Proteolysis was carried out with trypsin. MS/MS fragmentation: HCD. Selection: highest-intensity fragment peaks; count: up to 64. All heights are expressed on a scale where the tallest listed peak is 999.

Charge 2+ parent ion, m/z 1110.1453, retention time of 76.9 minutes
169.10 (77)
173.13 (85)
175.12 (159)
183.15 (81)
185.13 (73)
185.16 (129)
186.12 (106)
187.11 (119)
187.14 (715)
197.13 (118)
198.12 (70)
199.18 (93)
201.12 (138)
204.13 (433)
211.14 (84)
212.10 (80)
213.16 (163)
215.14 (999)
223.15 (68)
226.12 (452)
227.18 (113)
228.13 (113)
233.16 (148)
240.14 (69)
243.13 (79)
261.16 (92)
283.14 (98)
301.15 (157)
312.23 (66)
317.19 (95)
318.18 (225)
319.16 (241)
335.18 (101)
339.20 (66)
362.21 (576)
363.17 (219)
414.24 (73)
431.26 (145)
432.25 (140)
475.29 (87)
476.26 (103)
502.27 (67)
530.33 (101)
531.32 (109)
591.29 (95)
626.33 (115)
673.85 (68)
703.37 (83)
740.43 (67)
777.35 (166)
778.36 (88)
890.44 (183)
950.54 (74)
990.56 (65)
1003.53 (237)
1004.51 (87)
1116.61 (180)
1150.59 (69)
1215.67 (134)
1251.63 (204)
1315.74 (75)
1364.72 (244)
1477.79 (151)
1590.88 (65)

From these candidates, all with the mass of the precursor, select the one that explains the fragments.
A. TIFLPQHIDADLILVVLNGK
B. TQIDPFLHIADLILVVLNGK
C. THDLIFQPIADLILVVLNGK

Choice A, TIFLPQHIDADLILVVLNGK.

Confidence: 99%
Peaks accounted for: 183.15 (LP-CO internal), 185.16 (LV-CO internal), 186.12 (y2-H2O), 187.11 (y2-NH3), 187.14 (a2), 197.13 (b2-H2O), 198.12 (PQ-CO internal), 199.18 (LI-CO internal), 204.13 (y2), 211.14 (LP internal), 213.16 (LV internal), 215.14 (b2), 226.12 (PQ internal), 227.18 (LI internal), 228.13 (LN internal), 233.16 (IF-CO internal), 261.16 (IF internal), 301.15 (y3-NH3), 312.23 (LVV internal), 318.18 (y3), 339.20 (LPQ internal), 362.21 (b3), 414.24 (y4-NH3), 431.26 (y4), 475.29 (b4), 476.26 (LPQH internal), 530.33 (y5), 591.29 (PQHID internal), 626.33 (b11 2+), 673.85 (b12-H2O 2+), 950.54 (b8), 1251.63 (b11), 1364.72 (b12), 1477.79 (b13), 1590.88 (b14)